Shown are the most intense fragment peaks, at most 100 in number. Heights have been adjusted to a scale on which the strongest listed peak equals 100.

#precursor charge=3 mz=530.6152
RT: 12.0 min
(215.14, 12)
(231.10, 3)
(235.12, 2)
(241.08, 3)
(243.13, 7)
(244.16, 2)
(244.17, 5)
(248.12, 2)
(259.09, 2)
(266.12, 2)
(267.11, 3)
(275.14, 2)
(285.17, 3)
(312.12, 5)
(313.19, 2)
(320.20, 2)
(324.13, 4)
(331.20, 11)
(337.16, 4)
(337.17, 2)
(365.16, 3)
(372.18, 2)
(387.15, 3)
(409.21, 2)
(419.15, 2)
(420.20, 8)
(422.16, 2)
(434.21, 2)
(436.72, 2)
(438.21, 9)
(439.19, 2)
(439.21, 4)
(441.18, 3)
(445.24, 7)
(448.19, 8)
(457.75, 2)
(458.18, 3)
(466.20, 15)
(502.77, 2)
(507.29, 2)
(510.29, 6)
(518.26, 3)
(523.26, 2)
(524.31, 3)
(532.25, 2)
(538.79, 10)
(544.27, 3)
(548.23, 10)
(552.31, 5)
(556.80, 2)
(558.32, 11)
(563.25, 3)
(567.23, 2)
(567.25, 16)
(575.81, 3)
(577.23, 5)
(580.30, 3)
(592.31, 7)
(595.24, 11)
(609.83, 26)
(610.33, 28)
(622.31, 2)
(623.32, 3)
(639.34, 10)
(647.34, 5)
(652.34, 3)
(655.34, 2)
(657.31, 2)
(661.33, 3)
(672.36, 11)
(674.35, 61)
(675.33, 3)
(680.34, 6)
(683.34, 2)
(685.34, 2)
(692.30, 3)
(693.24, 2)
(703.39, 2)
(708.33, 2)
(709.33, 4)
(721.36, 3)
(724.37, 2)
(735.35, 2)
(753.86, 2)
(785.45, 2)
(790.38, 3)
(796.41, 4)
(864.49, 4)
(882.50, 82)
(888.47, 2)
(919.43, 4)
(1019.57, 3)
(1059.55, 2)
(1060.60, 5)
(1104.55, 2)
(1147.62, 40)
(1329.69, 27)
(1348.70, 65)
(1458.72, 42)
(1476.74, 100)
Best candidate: IEEAAGHPLNLNSPK (confidence 99%)
PTMs: none; Chemical formula: C69H112N20O23; Theoretical neutral mass: 1588.8209 Da; Precursor error: +1.8 ppm; Backbone bonds with an ion: 13 of 14; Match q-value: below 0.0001; Species: Akkermansia muciniphila; Measured neutral mass: 1588.824 Da
Peak identities:
1476.74  y14
882.50  y8
674.35  y13²⁺
1458.72  y14-H2O
1147.62  y11
610.33  y12²⁺ M+1
1329.69  y13-H2O
609.83  y12²⁺
215.14  a2
558.32  y5
672.36  y6
331.20  y3
538.79  y10²⁺
243.13  b2
445.24  y4
510.29  y9²⁺
680.34  a7
244.17  y2
552.31  PLNLN internal
864.49  y8-H2O
337.16  AAGH internal
1019.57  y9
785.45  y7
313.19  y3-H2O
655.34  y6-NH3
266.12  AGH internal
372.18  b3
708.33  b7
1059.55  y10-NH3

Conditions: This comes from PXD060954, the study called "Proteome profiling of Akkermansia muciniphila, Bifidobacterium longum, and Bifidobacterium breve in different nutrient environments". Source species: Akkermansia muciniphila ATCC BAA-835. Sample conditions: strain: ATCC BAA-835; treatment: monoculture; medium: BHI base medium; material: cell pellet; time: 24 h. The digest was prepared with trypsin. The measurements were made on timsTOF Pro.